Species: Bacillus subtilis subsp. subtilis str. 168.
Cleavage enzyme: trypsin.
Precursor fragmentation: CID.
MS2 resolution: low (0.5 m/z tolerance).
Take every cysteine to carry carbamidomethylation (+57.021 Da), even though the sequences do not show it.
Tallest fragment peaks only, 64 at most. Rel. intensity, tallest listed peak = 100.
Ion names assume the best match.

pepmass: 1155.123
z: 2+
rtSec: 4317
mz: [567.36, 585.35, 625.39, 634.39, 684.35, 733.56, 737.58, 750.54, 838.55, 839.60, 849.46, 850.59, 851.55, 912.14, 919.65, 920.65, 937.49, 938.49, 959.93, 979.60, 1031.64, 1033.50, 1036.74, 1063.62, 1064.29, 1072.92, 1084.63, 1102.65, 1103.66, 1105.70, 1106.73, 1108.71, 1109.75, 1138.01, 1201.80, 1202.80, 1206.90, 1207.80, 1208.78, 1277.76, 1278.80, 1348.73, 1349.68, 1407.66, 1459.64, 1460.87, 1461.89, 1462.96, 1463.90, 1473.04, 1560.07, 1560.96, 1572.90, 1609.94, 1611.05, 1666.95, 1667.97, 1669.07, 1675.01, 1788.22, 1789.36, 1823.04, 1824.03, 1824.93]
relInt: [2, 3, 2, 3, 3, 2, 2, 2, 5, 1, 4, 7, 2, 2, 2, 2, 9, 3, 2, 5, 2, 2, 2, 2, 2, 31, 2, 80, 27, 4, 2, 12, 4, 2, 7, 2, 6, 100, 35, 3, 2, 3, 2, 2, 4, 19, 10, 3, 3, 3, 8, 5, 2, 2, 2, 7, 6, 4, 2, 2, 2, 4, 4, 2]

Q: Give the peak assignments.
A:
750.54  y6
849.46  y7 +V
1102.65  y10 +PGV
1201.80  y11 +V
850.59  b8
979.60  b9 +E
1108.71  b10 +E
1207.80  b11 +V
1460.87  b14 +PGV
1560.07  b15 +V
1072.92  b20^2
1084.63  y10-18
851.55  b8 iso1
1103.66  y10 iso1
1109.75  b10 iso1
1202.80  y11 iso1
1208.78  b11 iso1
1461.89  b14 iso1
1560.96  b15 iso1

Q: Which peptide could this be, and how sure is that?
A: {"(+26)-AGIERALLEEVPGVVEVEQVF": 0.85}

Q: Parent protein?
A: Putative nitrogen fixation protein YutI (yutI, O32119), residues 91 to 111; the same sequence is also encoded elsewhere (other genes: 1).

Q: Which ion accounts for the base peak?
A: What appears at m/z 1207.80 is b11, namely the first 11 residues (AGIERALLEEV), charge 1+.

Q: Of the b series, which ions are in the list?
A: b8, b9, b10, b11, b14, b15 and b20.